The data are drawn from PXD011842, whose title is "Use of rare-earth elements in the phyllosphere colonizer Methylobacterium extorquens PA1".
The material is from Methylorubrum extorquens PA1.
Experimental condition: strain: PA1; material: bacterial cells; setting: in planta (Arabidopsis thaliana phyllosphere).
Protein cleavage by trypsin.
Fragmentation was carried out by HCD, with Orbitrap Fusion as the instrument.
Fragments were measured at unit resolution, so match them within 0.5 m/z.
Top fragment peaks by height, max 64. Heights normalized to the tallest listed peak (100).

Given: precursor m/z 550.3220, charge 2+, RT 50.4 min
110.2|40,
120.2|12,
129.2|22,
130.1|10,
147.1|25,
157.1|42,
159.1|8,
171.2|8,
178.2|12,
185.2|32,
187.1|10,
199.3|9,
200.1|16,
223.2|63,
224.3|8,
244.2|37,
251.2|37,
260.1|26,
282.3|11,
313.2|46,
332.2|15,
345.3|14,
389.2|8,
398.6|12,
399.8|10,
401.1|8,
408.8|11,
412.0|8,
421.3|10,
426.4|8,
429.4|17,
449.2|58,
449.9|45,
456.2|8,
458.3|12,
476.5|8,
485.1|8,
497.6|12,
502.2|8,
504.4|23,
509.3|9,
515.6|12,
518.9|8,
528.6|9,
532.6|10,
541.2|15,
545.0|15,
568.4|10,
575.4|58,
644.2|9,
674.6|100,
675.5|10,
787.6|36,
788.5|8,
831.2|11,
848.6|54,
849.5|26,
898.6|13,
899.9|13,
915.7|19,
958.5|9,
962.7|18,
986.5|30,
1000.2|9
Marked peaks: 674.6 y6+, 575.4 y5+, 313.2 b3+, 157.1 a2+, 787.6 y7+, 185.2 b2+, 986.5 y9+, 260.1 y2+, 147.1 y1+, 504.4 y4+, 129.2 y1-H2O+, 915.7 y8+, 458.3 y8++, 675.5 y6+ iso1, 788.5 y7+ iso1, 426.4 b4+, 389.2 y3+
ID: IAQIVADELK
Chance of being right: 99%
PTMs: none; Molecular formula: C49H86N12O16; Precursor error: +0.9 ppm; Order not shown by the fragments: none